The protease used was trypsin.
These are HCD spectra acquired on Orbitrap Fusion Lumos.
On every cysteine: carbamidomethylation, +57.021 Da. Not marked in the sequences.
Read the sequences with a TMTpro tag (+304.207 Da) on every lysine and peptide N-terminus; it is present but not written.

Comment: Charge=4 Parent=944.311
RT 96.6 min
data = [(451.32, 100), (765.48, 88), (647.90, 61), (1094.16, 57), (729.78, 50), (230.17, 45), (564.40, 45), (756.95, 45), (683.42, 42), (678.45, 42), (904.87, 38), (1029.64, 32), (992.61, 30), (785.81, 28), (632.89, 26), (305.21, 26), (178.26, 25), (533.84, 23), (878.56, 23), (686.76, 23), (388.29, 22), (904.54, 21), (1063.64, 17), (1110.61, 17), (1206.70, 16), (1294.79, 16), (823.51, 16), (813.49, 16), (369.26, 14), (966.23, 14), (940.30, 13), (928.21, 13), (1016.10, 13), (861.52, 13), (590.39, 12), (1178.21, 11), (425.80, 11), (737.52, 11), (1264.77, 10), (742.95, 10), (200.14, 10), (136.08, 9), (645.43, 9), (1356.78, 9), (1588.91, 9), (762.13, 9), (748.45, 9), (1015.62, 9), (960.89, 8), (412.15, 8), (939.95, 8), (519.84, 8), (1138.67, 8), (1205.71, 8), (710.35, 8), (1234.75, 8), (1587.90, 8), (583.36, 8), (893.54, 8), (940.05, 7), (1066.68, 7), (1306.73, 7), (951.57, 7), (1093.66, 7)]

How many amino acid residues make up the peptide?
It has 23 residues.

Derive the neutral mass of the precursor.
It is 3773.215 Da, since (m/z − 1.00728) × 4 gives that value.

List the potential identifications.
- KISELDAFLKEPALNEANLSNLK (almost certain)

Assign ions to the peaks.
451.32 = y1 | 765.48 = y4 | 647.90 = b6++ | 1094.16 = b11++ | 729.78 = b11+++ | 564.40 = y2 | 756.95 = b8++ | 683.42 = b7++ | 678.45 = y3 | 904.87 = b16+++ M+1 | 1029.64 = b10++ | 992.61 = y6 | 785.81 = b13+++ | 305.21 = whole tag | 533.84 = b4++ | 878.56 = y5 | 686.76 = b10+++ | 904.54 = b16+++ | 1063.64 = y7 | 1294.79 = b6 | 823.51 = b14+++ | 813.49 = b9++ | 369.26 = b1++ | 966.23 = b18+++ | 940.30 = parent-NH3++++ M+1 | 928.21 = b17+++ | 861.52 = b15+++ | 590.39 = b5++ | 1178.21 = b13++ | 425.80 = b2++ | 737.52 = b1 | 1588.91 = y12 M+1 | 762.13 = b12+++ | 748.45 = y4-NH3 | 1234.75 = b14++ | 1587.90 = y12 | 940.05 = parent-NH3++++ | 1066.68 = b4 | 1306.73 = y9